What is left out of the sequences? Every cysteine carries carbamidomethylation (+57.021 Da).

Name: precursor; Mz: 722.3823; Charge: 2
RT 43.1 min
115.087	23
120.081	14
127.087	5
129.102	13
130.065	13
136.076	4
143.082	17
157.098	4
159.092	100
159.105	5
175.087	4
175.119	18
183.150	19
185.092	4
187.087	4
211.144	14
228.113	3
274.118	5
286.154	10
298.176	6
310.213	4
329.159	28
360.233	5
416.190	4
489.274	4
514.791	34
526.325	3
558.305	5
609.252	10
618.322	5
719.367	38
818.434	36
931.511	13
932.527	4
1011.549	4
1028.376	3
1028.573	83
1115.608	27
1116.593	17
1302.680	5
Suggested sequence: (carb)-VWSPLVTEEGKR
Match probability: 99%
Also possible: none
Modifications: carbamylation on the N-terminus; Chemical formula: C64H102N18O20; Calculated monoisotopic mass: 1442.7518 Da; Backbone bonds with an ion: 10 of 11; Taxon: Homo sapiens; Precursor neutral mass: 1442.750 Da; Stretches of unproven order: G10-K11
Ion assignments: 175.119 y1 | 360.233 y3 | 489.274 y4 | 618.322 y5 | 719.367 y6 | 818.434 y7 | 931.511 y8 | 1028.573 y9 | 514.791 y9++ | 1115.608 y10 | 558.305 y10++ | 143.082 b1 | 329.159 b2 | 416.190 b3 | 1011.549 y9-NH3 | 115.087 a1 | 157.098 int. SP-CO | 183.150 int. PL-CO | 185.092 int. SP | 211.144 int. PL | 274.118 int. WS | 298.176 int. SPL | 310.213 int. PLV | 159.092 Imm-W

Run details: Sampled organism(s): Homo sapiens. Sample details: material: lung tissue; clinical group: adjacent non-tumor lung; method: label-free LC-MS/MS, Q Exactive, basic reversed-phase fractionation; fraction: bRPLC fraction 09. Cleavage enzyme: trypsin. Fragmentation method: HCD.